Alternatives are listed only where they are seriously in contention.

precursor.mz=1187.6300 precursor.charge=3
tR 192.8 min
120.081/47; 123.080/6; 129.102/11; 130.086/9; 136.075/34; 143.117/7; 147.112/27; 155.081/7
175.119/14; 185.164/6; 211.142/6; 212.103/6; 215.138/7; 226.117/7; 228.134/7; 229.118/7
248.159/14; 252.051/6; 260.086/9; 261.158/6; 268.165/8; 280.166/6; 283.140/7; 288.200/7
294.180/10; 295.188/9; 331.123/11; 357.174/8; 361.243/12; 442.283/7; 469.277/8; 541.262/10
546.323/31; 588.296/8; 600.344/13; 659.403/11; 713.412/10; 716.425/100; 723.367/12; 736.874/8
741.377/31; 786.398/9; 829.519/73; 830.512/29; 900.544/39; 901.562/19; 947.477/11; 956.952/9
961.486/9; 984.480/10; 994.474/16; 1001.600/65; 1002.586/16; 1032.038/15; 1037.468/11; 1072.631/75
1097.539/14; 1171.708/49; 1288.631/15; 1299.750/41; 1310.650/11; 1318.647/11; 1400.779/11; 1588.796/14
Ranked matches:
  [Carbamyl]-NRSGDAPLTVNELGTAYVSATTGAVATALGLNALTK: 0.90
Matched intensity: 56%
Backbone bonds with an ion: 12 of 35
From protein: Sideroflexin-1 (SFXN1, Q9H9B4)
Taxon: Homo sapiens
Measured neutral mass: 3559.868 Da
Identified fragments:
120.081/47 (unassigned); 123.080/6 (unassigned); 129.102/11 (y1-H2O); 130.086/9 (y1-NH3); 136.075/34 (imm(Y)); 143.117/7 (unassigned); 147.112/27 (y1); 155.081/7 (unassigned)
175.119/14 (unassigned); 185.164/6 (unassigned); 211.142/6 (internal PL); 212.103/6 (unassigned); 215.138/7 (internal LT); 226.117/7 (unassigned); 228.134/7 (internal LN); 229.118/7 (unassigned)
248.159/14 (y2); 252.051/6 (unassigned); 260.086/9 (internal SGD); 261.158/6 (unassigned); 268.165/8 (unassigned); 280.166/6 (unassigned); 283.140/7 (unassigned); 288.200/7 (unassigned)
294.180/10 (unassigned); 295.188/9 (unassigned); 331.123/11 (internal SGDA); 357.174/8 (internal NEL); 361.243/12 (y3); 442.283/7 (unassigned); 469.277/8 (unassigned); 541.262/10 (unassigned)
546.323/31 (y5); 588.296/8 (unassigned); 600.344/13 (unassigned); 659.403/11 (y6); 713.412/10 (unassigned); 716.425/100 (y7); 723.367/12 (unassigned); 736.874/8 (unassigned)
741.377/31 (unassigned); 786.398/9 (unassigned); 829.519/73 (y8); 830.512/29 (unassigned); 900.544/39 (y9); 901.562/19 (unassigned); 947.477/11 (unassigned); 956.952/9 (unassigned)
961.486/9 (unassigned); 984.480/10 (unassigned); 994.474/16 (unassigned); 1001.600/65 (y10); 1002.586/16 (unassigned); 1032.038/15 (unassigned); 1037.468/11 (unassigned); 1072.631/75 (y11)
1097.539/14 (unassigned); 1171.708/49 (y12); 1288.631/15 (unassigned); 1299.750/41 (y14); 1310.650/11 (unassigned); 1318.647/11 (unassigned); 1400.779/11 (unassigned); 1588.796/14 (unassigned)

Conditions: Sampled organism(s): Homo sapiens. The sample: run type: fraction series; strain: HEK293; material: cells; dose: 1 mg peptide; fraction: 02. The fragments were produced by HCD.